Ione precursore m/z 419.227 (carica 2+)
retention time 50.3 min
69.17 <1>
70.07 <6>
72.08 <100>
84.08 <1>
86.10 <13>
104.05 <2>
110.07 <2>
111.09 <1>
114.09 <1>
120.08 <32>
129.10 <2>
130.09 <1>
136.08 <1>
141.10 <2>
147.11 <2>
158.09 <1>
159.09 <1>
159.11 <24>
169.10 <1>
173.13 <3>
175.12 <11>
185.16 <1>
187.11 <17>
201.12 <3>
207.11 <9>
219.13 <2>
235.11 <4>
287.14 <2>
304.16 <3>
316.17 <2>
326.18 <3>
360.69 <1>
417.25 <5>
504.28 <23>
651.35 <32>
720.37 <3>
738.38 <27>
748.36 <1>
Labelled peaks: 175.12: y1 +R; 304.16: y2 +E; 417.25: y3 +L; 504.28: y4 +S; 651.35: y5 +F; 326.18: y5²⁺; 738.38: y6 +S; 187.11: b2 +VS; 158.09: y1-NH3; 287.14: y2-NH3; 720.37: y6-H2O; 360.69: y6-H2O²⁺; 169.10: b2-H2O; 316.17: b3-H2O; 159.11: a2; 173.13: SL-CO internal; 201.12: SL internal; 207.11: SF-CO internal; 235.11: SF internal; 72.08: immonium V; 86.10: immonium L/I; 120.08: immonium F
Likeliest peptide: VSFSLER [99%]
Bonds covered: 6 of 6
Observed mass: 836.439 Da

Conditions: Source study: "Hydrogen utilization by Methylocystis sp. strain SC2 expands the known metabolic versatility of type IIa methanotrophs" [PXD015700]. Biological source: Methylocystis hydrogenophila. Sample conditions: strain: SC2; material: cells. Digest: trypsin. The mass spectrometer was Q Exactive.